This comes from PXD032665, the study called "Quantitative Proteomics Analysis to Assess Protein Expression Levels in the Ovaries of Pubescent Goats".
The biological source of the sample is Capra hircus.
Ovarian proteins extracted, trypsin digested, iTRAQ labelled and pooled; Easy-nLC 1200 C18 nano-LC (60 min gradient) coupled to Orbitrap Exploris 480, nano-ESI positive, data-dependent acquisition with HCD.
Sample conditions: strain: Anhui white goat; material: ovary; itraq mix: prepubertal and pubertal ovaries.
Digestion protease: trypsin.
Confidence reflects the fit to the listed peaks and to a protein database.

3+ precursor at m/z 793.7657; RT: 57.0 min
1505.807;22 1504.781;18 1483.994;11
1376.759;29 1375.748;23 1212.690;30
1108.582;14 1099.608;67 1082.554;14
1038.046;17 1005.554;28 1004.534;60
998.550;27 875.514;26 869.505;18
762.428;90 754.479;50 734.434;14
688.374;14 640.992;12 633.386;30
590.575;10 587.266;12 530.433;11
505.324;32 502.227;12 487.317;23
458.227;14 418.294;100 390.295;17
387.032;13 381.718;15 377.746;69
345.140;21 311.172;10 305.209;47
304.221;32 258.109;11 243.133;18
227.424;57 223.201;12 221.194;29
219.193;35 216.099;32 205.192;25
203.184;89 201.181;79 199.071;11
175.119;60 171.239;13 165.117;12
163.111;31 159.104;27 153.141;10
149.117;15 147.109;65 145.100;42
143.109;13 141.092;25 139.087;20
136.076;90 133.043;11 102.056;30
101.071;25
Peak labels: {"175.119": "y(1) +R", "754.479": "y(3) +FK[iTRAQ8plex]", "377.746": "y(3)++", "869.505": "y(4) +D", "998.550": "y(5) +E", "1099.608": "y(6) +T", "1212.690": "y(7) +L", "1375.748": "y(8) +Y", "688.374": "y(8)++", "1504.781": "y(9) +E", "418.294": "b(1) +[iTRAQ8plex]-L", "505.324": "b(2) +S", "633.386": "b(3) +Q", "762.428": "b(4) +E", "875.514": "b(5) +L", "487.317": "b(2)-H2O", "390.295": "a(1)", "734.434": "a(4)", "216.099": "internal-SQ", "243.133": "internal-EL", "258.109": "internal-QE", "345.140": "internal-SQE", "101.071": "immonium Q", "102.056": "immonium E", "136.076": "immonium Y", "305.209": "tag ion", "1376.759": "y(8) isotope"}
Shortlist:
- [iTRAQ8plex]-LSQELEYLTEDFK[iTRAQ8plex]R (near certain)
Molecular formula: C93[13C]14H171N25[15N]2O33
Monoisotopic mass: 2378.2943 Da
Precursor error: -8.0 ppm
Intensity explained: 52%
Bond coverage: 12 of 13
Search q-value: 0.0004
Residues the ladder does not order: F12-K13